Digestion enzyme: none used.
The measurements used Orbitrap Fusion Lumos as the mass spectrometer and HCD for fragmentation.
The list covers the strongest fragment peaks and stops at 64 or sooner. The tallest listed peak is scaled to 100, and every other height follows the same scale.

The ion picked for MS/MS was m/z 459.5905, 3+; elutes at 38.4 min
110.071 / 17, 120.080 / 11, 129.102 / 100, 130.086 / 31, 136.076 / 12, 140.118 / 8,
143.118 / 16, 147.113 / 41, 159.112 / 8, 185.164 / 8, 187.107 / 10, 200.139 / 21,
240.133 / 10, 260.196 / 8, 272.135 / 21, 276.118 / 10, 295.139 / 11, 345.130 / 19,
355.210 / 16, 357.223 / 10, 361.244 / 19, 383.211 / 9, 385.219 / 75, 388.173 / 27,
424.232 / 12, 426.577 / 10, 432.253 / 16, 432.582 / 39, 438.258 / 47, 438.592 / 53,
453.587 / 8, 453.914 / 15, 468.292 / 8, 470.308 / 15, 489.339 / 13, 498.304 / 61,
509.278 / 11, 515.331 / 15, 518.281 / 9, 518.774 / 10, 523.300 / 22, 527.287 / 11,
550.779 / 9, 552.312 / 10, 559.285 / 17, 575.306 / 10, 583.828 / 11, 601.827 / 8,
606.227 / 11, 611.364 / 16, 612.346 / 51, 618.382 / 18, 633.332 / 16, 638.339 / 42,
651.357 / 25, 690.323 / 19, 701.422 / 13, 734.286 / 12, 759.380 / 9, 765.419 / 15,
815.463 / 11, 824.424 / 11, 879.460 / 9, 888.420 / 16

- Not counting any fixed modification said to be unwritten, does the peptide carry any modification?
  Yes, it is modified: oxidation on M6.

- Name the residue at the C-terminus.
  That is lysine (K).

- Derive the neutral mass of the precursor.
  That works out to 1375.750 Da: (m/z − 1.00728) × 3.

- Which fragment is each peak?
  y1-H2O (129.102); y1-NH3 (130.086); y1 (147.113); y2 (260.196); b2 (272.135); a3 (357.223); y3 (361.244); y6^2 (383.211); b3 (385.219); precursor-CH4SO^3 (438.258); precursor-CH4SO^3 M+1 (438.592); precursor-H2O^3 (453.587); precursor-NH3^3 (453.914); a4 (470.308); y4 (489.339); b4 (498.304); b9^2 (559.285); y10-H2O^2 (601.827); b5 (612.346); y5 (618.382); y6-CH4SO (701.422); b6 (759.380); y6 (765.419); y7-CH4SO (815.463); b7-CH4SO (824.424); y7 (879.460); b7 (888.420)

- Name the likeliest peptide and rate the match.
  RDILNM[+15.9949]EKTLK
Conf.: firm
Next best: none